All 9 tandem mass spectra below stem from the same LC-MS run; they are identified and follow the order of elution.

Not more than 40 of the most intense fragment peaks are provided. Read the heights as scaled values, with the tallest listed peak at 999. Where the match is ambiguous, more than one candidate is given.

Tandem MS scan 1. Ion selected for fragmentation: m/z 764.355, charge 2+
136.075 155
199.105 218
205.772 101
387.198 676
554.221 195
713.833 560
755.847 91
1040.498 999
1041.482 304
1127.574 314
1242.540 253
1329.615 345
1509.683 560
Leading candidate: TPSDSPTNNQVPDR [probable, 90%]
Mods: none
Formula: C61H98N20O26
Order not fixed by the main ion series: S3-S5, P6-V11, P12-R14
Fragment ions:
136.075 155 ?
199.105 218 b2
205.772 101 ?
387.198 676 y3
554.221 195 ?
713.833 560 y13²⁺
755.847 91 precursor-NH3²⁺
1040.498 999 y9
1041.482 304 ?
1127.574 314 ?
1242.540 253 ?
1329.615 345 y12
1509.683 560 ?

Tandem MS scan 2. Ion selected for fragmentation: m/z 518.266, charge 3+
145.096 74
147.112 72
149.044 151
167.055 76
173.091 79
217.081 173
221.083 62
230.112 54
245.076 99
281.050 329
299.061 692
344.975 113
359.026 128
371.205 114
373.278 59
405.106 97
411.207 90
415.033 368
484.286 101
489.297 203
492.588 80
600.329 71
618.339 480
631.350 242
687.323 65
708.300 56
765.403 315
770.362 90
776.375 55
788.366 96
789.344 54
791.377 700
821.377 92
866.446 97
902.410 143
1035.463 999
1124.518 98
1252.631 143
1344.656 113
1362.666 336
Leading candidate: ATQKEETFETQIK [confident, 99%]
Mods: none
Formula: C67H109N17O25
Order not fixed by the main ion series: A1-T2, T10-I12
Fragment ions:
145.096 74 a2
147.112 72 y1
149.044 151 ?
167.055 76 ?
173.091 79 b2
217.081 173 ?
221.083 62 ?
230.112 54 ?
245.076 99 ?
281.050 329 ?
299.061 692 ?
344.975 113 ?
359.026 128 ?
371.205 114 ?
373.278 59 ?
405.106 97 ?
411.207 90 ?
415.033 368 ?
484.286 101 ?
489.297 203 y4
492.588 80 ?
600.329 71 y5-H2O
618.339 480 y5
631.350 242 ?
687.323 65 b6
708.300 56 ?
765.403 315 y6
770.362 90 b7-H2O
776.375 55 ?
788.366 96 b7
789.344 54 ?
791.377 700 ?
821.377 92 ?
866.446 97 y7
902.410 143 ?
1035.463 999 ?
1124.518 98 y9
1252.631 143 y10
1344.656 113 ?
1362.666 336 y11-H2O

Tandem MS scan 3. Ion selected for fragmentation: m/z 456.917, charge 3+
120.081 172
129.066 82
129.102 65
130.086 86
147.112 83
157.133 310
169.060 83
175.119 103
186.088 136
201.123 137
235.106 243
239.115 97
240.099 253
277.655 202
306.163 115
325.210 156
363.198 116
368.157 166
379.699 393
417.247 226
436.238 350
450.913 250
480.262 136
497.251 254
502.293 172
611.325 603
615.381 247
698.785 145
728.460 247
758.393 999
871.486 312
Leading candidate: QQQIIFGHIER [confident, 99%]
Mods: none
Formula: C61H97N19O17
Order not fixed by the main ion series: Q1-I4, I9-E10
Fragment ions:
120.081 172 imm F
129.066 82 ?
129.102 65 ?
130.086 86 ?
147.112 83 ?
157.133 310 ?
169.060 83 ?
175.119 103 y1
186.088 136 ?
201.123 137 ?
235.106 243 ?
239.115 97 b2-H2O
240.099 253 b2-NH3
277.655 202 y4²⁺
306.163 115 y5²⁺
325.210 156 ?
363.198 116 ?
368.157 166 b3-NH3
379.699 393 y6²⁺
417.247 226 y3
436.238 350 y7²⁺
450.913 250 precursor-H2O³⁺
480.262 136 b4-H2O
497.251 254 ?
502.293 172 ?
611.325 603 y5
615.381 247 ?
698.785 145 ?
728.460 247 ?
758.393 999 y6
871.486 312 y7

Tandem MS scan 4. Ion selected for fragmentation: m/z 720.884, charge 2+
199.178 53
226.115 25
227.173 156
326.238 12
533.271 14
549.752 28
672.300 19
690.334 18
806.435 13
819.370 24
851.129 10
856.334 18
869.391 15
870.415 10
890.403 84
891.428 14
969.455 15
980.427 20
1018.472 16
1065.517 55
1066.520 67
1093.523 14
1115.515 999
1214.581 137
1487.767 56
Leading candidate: LLVPQAEGEDELK [confident, 99%]
Mods: none
Formula: C63H105N15O23
Order not fixed by the main ion series: G8-K13
Fragment ions:
199.178 53 a2
226.115 25 int PQ
227.173 156 b2
326.238 12 b3
533.271 14 ?
549.752 28 y10-NH3²⁺
672.300 19 ?
690.334 18 y6
806.435 13 ?
819.370 24 y7
851.129 10 ?
856.334 18 ?
869.391 15 ?
870.415 10 ?
890.403 84 y8
891.428 14 ?
969.455 15 ?
980.427 20 ?
1018.472 16 y9
1065.517 55 ?
1066.520 67 ?
1093.523 14 ?
1115.515 999 y10
1214.581 137 y11
1487.767 56 ?

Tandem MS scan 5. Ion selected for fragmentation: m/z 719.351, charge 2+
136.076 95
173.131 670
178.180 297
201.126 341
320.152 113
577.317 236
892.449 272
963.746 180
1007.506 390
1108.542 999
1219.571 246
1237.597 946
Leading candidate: SLETDDSLTSELK [probable, 90%]
Mods: none
Formula: C59H100N14O27
Order not fixed by the main ion series: S1-L2, D6-L8, T9-K13
Fragment ions:
136.076 95 ?
173.131 670 a2
178.180 297 ?
201.126 341 b2
320.152 113 ?
577.317 236 y5
892.449 272 y8
963.746 180 ?
1007.506 390 y9
1108.542 999 y10
1219.571 246 y11-H2O
1237.597 946 y11

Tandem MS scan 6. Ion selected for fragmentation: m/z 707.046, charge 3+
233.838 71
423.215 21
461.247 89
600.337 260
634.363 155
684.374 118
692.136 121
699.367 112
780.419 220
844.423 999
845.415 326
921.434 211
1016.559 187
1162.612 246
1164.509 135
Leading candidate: VQVAHVAESIQLPM[Oxidation]PQVEK [probable, 90%]
Mods: oxidation on M14
Formula: C93H155N25O29S
Order not fixed by the main ion series: V1-V6, A7-S9, I10-Q11, P13-M14, P15-K19
Fragment ions:
233.838 71 ?
423.215 21 ?
461.247 89 b9²⁺
600.337 260 y5
634.363 155 b6
684.374 118 ?
692.136 121 ?
699.367 112 ?
780.419 220 y7-CH4SO
844.423 999 y7
845.415 326 ?
921.434 211 ?
1016.559 187 b10-H2O
1162.612 246 b11
1164.509 135 ?

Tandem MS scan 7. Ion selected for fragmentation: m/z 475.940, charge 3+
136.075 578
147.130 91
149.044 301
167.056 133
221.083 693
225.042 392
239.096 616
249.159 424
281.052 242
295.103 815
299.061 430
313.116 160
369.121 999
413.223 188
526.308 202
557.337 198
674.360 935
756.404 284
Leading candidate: KITDVLETITHR [probable, 90%]
Mods: none
Formula: C62H108N18O20
Order not fixed by the main ion series: K1-V5, E7-T8, T10-R12
Fragment ions:
136.075 578 ?
147.130 91 ?
149.044 301 ?
167.056 133 ?
221.083 693 ?
225.042 392 ?
239.096 616 ?
249.159 424 ?
281.052 242 ?
295.103 815 ?
299.061 430 ?
313.116 160 ?
369.121 999 ?
413.223 188 y3
526.308 202 y4
557.337 198 b5
674.360 935 ?
756.404 284 y6

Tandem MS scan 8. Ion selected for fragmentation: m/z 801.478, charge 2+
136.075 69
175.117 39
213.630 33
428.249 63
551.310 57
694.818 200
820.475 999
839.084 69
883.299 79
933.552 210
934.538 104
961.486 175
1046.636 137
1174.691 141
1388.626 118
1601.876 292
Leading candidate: VSIQQIIPAGGLHIR [probable, 90%]
Mods: none
Formula: C72H124N22O19
Order not fixed by the main ion series: V1-Q4, P8-I14
Fragment ions:
136.075 69 ?
175.117 39 y1
213.630 33 ?
428.249 63 b4
551.310 57 ?
694.818 200 ?
820.475 999 y8
839.084 69 ?
883.299 79 ?
933.552 210 y9
934.538 104 ?
961.486 175 ?
1046.636 137 y10
1174.691 141 y11
1388.626 118 ?
1601.876 292 ?

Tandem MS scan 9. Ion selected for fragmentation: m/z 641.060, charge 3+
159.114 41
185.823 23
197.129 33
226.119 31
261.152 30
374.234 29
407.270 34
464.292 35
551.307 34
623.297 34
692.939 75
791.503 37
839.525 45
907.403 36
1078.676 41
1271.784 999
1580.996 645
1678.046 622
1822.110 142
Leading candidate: VSGPPVLPPHLLQVILNK [probable, 90%]
Mods: none
Formula: C91H153N23O22
Order not fixed by the main ion series: S2-G3, P5-V6, P8-L16, N17-K18
Fragment ions:
159.114 41 a2
185.823 23 ?
197.129 33 int PV
226.119 31 b3-H2O
261.152 30 y2
374.234 29 ?
407.270 34 ?
464.292 35 ?
551.307 34 ?
623.297 34 ?
692.939 75 y12²⁺
791.503 37 ?
839.525 45 y15²⁺
907.403 36 ?
1078.676 41 ?
1271.784 999 y11
1580.996 645 y14
1678.046 622 y15
1822.110 142 y17

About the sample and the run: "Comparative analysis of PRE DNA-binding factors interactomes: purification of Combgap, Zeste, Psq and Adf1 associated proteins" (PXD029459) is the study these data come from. The biological source of the sample is Drosophila melanogaster. The sample: strain: S2 cells; material: nuclear extract; extract: immunoprecipitation eluate. The proteins underwent trypsin digestion. The spectra were recorded on Orbitrap Fusion Lumos.